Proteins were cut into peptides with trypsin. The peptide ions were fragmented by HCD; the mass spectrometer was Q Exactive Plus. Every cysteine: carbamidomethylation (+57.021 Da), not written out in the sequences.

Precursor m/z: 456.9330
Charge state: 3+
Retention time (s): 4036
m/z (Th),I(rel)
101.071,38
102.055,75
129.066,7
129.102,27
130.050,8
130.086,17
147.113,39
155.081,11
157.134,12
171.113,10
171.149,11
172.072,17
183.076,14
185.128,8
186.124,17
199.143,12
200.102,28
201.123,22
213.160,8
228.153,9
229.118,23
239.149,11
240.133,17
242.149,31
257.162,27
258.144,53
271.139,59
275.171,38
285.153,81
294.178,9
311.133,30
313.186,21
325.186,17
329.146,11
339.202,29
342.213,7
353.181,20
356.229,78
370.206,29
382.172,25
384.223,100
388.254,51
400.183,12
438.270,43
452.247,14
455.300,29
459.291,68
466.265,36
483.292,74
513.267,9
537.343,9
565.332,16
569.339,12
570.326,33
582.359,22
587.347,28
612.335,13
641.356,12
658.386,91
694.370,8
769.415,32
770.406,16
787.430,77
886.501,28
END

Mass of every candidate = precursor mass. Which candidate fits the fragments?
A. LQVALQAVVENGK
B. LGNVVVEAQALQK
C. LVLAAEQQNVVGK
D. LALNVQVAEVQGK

Candidate B: LGNVVVEAQALQK. A count of matched b and y ions gives 2 for A, 14 for B, 2 for C and 2 for D.

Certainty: 99%
Annotation: 147.113 y1, 275.171 y2, 388.254 y3, 459.291 y4, 587.347 y5, 294.178 y5^2, 658.386 y6, 787.430 y7, 886.501 y8, 171.113 b2, 285.153 b3, 384.223 b4, 483.292 b5, 582.359 b6, 129.102 y1-H2O, 130.086 y1-NH3, 258.144 y2-NH3, 570.326 y5-NH3, 641.356 y6-NH3, 769.415 y7-H2O, 770.406 y7-NH3, 466.265 b5-NH3, 565.332 b6-NH3, 694.370 b7-NH3, 257.162 a3, 356.229 a4, 455.300 a5, 157.134 internal AL-CO, 171.149 internal VV-CO, 172.072 internal GN, 185.128 internal AL, 199.143 internal VV, 200.102 internal AQ, 201.123 internal VE-CO, 229.118 internal VE, 242.149 internal LQ, 271.139 internal GNV, 311.133 internal EAQ-H2O, 313.186 internal NVV, 329.146 internal EAQ, 370.206 internal GNVV, 400.183 internal EAQA, 101.071 Q immonium, 102.055 E immonium